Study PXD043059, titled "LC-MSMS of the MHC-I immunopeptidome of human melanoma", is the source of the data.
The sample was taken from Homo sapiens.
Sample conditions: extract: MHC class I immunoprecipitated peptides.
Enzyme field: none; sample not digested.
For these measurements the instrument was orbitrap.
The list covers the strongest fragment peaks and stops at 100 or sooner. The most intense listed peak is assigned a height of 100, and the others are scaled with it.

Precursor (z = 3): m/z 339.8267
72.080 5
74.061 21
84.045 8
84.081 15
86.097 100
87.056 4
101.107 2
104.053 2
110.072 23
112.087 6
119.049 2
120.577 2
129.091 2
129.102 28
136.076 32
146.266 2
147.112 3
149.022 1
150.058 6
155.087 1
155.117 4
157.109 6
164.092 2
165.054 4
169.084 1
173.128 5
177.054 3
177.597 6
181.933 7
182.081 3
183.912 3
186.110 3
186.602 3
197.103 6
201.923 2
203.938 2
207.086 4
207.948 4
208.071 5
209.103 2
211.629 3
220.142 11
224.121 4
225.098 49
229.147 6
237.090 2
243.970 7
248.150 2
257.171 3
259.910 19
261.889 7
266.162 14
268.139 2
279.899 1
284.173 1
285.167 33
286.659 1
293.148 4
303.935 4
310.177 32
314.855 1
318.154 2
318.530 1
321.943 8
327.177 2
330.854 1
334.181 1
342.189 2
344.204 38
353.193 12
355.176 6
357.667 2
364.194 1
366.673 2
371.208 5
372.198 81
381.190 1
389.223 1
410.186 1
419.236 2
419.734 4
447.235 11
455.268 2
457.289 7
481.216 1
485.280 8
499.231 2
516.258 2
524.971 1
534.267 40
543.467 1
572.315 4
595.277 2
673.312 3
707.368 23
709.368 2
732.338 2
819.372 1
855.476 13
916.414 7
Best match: TPSHTKESM
Certainty: 90%
Modified residues: none
Formula: C41H68N12O16S
Theoretical neutral mass: 1016.4597 Da
Mass error: -1.4 ppm
Intensity explained: 11%
Bond coverage: 6 of 8
Measured neutral mass: 1016.458 Da
Residues the ladder does not order: T5-E7
Annotated peaks:
150.058  y1
237.090  y2
595.277  y5
732.338  y6
366.673  y6++
819.372  y7
410.186  y7++
916.414  y8
357.667  y6-H2O++
74.061  a1
84.045  imm(E-H2O)
84.081  imm(K-NH3)
101.107  imm(K)
104.053  imm(M)
110.072  imm(H)